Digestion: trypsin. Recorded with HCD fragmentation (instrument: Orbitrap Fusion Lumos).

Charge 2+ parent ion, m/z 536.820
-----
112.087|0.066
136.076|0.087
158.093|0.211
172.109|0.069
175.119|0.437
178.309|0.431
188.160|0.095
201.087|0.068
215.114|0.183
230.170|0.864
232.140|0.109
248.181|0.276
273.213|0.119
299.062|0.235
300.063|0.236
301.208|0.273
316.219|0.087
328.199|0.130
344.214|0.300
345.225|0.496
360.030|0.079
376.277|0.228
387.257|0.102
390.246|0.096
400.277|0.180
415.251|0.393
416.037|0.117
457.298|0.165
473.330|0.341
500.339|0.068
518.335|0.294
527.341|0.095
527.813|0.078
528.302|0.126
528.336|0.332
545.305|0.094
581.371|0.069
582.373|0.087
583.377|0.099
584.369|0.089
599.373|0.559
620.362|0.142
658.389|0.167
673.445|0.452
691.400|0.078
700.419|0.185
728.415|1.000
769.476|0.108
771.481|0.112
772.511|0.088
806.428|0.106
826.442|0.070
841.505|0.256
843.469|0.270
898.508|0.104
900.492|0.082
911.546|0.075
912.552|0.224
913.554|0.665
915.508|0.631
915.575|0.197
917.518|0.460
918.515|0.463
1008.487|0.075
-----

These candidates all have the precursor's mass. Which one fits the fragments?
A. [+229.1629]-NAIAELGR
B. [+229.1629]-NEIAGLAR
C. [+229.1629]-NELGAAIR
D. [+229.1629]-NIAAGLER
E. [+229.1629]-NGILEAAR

Answer: A ([+229.1629]-NAIAELGR).

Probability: 0.99
Annotation: 728.415 (b5), 230.170 (intact tag), 599.373 (b4), 345.225 (y3), 175.119 (y1), 415.251 (b2), 528.336 (b3), 344.214 (b1), 841.505 (b6), 158.093 (y1-NH3), 700.419 (a5), 215.114 (y2-NH3), 658.389 (y6), 328.199 (y3-NH3), 528.302 (p-NH3²⁺), 232.140 (y2), 387.257 (a2), 545.305 (y5), 316.219 (a1), 527.813 (p-H2O²⁺), 500.339 (a3), 112.087 (imm. R-NH3)